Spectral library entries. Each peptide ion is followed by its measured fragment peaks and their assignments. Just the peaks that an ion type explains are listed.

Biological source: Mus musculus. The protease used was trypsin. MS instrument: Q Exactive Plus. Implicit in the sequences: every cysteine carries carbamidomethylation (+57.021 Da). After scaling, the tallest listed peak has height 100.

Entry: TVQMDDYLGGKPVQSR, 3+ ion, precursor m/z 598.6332
	173.128 = 100% a(2)
	586.330 = 70% y(5)
	828.467 = 63% y(8)
	941.554 = 24% y(9)
	788.877 = 21% y(14)-NH3++
	201.123 = 19% b(2)
	136.076 = 17% Imm-Y
	733.360 = 15% y(13)++
	788.379 = 15% y(14)-H2O++
	771.448 = 14% y(7)
	414.735 = 11% y(8)++
	471.280 = 10% y(9)++
	667.836 = 10% y(12)++
	1104.613 = 10% y(10)
	797.385 = 9% y(14)++
	394.124 = 8% DDY internal
	362.101 = 8% MDD internal
	552.807 = 8% y(10)++
	390.209 = 7% y(3)
	610.326 = 7% y(11)++
	1334.661 = 7% y(12)
	714.425 = 6% y(6)
	186.123 = 3% GK internal
	175.119 = 3% y(1)
	279.096 = 3% DY internal
	490.160 = 3% QMDD internal
	811.445 = 3% y(8)-NH3
	329.180 = 2% b(3)
	243.146 = 2% GGK internal
	1219.634 = 2% y(11)
	262.150 = 2% y(2)
	659.324 = 2% y(12)-NH3++
	293.668 = 2% y(5)++
	525.162 = 2% MDDY internal
	183.112 = 2% b(2)-H2O
Confidence: 99%

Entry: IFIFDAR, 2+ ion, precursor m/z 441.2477
	86.097 = 100% Imm-L/I
	246.155 = 63% y(2)
	233.164 = 54% a(2)
	120.081 = 37% Imm-F
	621.333 = 37% y(5)
	261.159 = 22% b(2)
	508.251 = 20% y(4)
	768.402 = 15% y(6)
	175.119 = 9% y(1)
	361.180 = 5% y(3)
	229.130 = 3% y(2)-NH3
	491.224 = 2% y(4)-NH3
	158.092 = 1% y(1)-NH3
	376.186 = 1% IFD internal
	344.158 = 1% y(3)-NH3
	187.071 = 1% DA internal
Confidence: 99%

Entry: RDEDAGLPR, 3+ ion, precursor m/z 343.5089
	86.097 = 100% Imm-L/I
	516.204 = 58% b(4)
	272.171 = 57% y(2)
	175.119 = 39% y(1)
	442.276 = 39% y(4)
	644.261 = 26% b(6)
	255.144 = 18% y(2)-NH3
	401.177 = 14% b(3)
	88.040 = 14% Imm-D
	143.117 = 12% GL-CO internal
	272.135 = 11% b(2)
	626.251 = 9% b(6)-H2O
	136.589 = 7% y(2)++
	112.087 = 6% Imm-R-NH3
	385.254 = 6% y(3)
	616.264 = 6% a(6)
	373.180 = 5% a(3)
	513.311 = 5% y(5)
	84.045 = 5% Imm-E-H2O
	158.092 = 4% y(1)-NH3
	102.055 = 4% Imm-E
	171.112 = 2% GL internal
	157.108 = 2% y(1)-H2O
	254.159 = 2% y(2)-H2O
	499.175 = 2% b(4)-NH3
Confidence: 99%

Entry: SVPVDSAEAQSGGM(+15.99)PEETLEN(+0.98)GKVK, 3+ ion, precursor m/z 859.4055
	1244.632 = 100% y(11)
	622.817 = 44% y(11)++
	431.295 = 37% y(4)
	312.155 = 33% PVD internal
	889.494 = 27% y(8)
	1018.543 = 26% y(9)
	599.265 = 23% PVDSAE internal
	1097.492 = 19% y(21)++
	187.107 = 16% b(2)
	788.452 = 16% y(7)
	1195.553 = 15% y(23)++
	675.366 = 15% y(6)
	546.324 = 9% y(5)
	1163.559 = 9% y(23)-CH4SO++
	356.144 = 9% PEE internal
	1592.749 = 8% y(15)
	399.186 = 8% PVDS internal
	1226.627 = 7% y(11)-H2O
	796.876 = 7% y(15)++
	202.081 = 6% SGG internal
	246.181 = 6% y(2)
	1065.488 = 6% y(21)-CH4SO++
	613.814 = 6% y(11)-H2O++
	284.158 = 6% b(3)
Confidence: 99%

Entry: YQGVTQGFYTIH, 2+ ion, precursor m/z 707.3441
	136.075 = 100% Imm-Y
	292.129 = 34% b(2)
	156.076 = 33% y(1)
	101.071 = 29% Imm-Q
	349.150 = 27% b(3)
	1122.555 = 19% y(10)
	110.071 = 17% Imm-H
	966.462 = 13% y(8)
	737.358 = 12% y(6)
	120.080 = 12% Imm-F
	370.206 = 11% y(3)
	275.102 = 10% b(2)-NH3
	533.269 = 8% y(4)
	269.160 = 6% y(2)
	251.149 = 6% y(2)-H2O
	848.393 = 4% y(7)-NH3
Confidence: 99%